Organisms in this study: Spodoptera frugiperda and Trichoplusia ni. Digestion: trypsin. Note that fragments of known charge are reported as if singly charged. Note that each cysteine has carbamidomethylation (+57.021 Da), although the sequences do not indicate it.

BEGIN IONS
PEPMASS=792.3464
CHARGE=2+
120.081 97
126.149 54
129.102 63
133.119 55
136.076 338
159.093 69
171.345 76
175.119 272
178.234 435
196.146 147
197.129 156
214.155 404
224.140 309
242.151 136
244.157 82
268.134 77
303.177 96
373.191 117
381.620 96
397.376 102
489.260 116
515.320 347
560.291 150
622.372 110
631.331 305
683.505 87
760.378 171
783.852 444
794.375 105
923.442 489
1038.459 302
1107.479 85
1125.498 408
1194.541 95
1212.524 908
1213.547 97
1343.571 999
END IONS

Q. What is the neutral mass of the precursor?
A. 1582.678 Da = 2 × (m/z − 1.00728).

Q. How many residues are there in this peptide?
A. 13 amino acid residues.

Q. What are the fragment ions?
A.
175.119,y1 +R
303.177,y2 +Q
489.260,y3 +W
560.291,y4 +A
631.331,y5 +A
760.378,y6 +E
923.442,y7 +Y
1038.459,y8 +D
1125.498,y9 +S
1212.524,y10 +S
1107.479,y9-H2O
1194.541,y10-H2O
197.129,a2
136.076,Y immonium
159.093,W immonium

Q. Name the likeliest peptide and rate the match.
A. [Gln->pyro-Glu]-QLM[Oxidation]SSDYEAAWQR
Probability: 99%

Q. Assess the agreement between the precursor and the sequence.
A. Theory gives m/z 792.3434; the error is then +3.8 ppm.

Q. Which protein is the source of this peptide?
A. 15-hydroxyprostaglandin dehydrogenase [NAD(+)] (LOC113498161, A0A7E5VZY3, Trichoplusia ni), residues 197 to 209.